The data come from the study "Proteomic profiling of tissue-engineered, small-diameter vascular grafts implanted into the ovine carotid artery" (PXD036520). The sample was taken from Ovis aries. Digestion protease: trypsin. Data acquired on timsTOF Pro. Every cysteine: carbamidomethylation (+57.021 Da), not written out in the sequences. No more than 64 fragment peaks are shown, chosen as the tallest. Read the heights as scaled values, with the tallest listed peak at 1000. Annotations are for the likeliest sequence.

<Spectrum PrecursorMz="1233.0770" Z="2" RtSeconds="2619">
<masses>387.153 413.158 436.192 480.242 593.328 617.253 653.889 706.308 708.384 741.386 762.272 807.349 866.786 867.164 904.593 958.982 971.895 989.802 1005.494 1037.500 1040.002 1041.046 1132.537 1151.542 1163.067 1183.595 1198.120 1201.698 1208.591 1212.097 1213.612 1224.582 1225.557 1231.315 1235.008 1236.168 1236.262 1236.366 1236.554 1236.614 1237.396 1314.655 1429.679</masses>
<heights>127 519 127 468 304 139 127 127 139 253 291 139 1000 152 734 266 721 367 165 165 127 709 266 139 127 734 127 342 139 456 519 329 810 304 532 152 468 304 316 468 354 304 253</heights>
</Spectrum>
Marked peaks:
480.242	y4
593.328	y5
1183.595	y10
1314.655	y11
1429.679	y12
1040.002	y18^2
387.153	b4
706.308	b7
807.349	b8
1151.542	b11
1224.582	prec-17^2
Assignment: AAEDYGVTKTDMFQTVDLFEGK [90%]
PTMs: none | Chemical formula: C109H165N25O38S | Calculated mass: 2464.1468 Da | Precursor error: -3.0 ppm | Explained intensity: 21% | Backbone bonds with an ion: 8 of 21 | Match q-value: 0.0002